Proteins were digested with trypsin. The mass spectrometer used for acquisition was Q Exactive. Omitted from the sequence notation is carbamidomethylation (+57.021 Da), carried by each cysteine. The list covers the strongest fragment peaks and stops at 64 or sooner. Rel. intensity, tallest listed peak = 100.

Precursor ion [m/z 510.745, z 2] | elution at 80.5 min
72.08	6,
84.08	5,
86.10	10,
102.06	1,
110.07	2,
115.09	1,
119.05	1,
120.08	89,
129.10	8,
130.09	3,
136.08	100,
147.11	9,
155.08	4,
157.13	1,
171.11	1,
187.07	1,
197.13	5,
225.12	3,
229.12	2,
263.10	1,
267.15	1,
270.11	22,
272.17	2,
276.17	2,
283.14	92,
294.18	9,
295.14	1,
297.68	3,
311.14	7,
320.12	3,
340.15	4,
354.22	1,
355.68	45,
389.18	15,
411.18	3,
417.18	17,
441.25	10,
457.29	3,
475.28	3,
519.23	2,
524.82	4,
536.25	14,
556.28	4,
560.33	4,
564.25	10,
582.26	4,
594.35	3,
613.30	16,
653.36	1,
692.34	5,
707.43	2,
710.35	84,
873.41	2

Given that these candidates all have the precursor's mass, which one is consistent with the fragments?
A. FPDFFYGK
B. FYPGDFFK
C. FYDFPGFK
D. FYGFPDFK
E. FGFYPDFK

B, i.e. FYPGDFFK. Counting the matched b and y ions gives 2 for A, 9 for B, 6 for C, 6 for D and 3 for E.

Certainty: high
Fragment matches:
mz,ion
84.08,immonium K-NH3
120.08,immonium F
129.10,y1-H2O
130.09,y1-NH3
136.08,immonium Y
147.11,y1
155.08,int PG
263.10,int DF
267.15,int FF-CO
270.11,int PGD
276.17,y2-H2O
283.14,a2
294.18,y2
295.14,int FF
311.14,b2
320.12,int GDF
355.68,y6^2
417.18,int PGDF
441.25,y3
556.28,y4
564.25,int PGDFF
613.30,y5
692.34,y6-H2O
710.35,y6
873.41,y7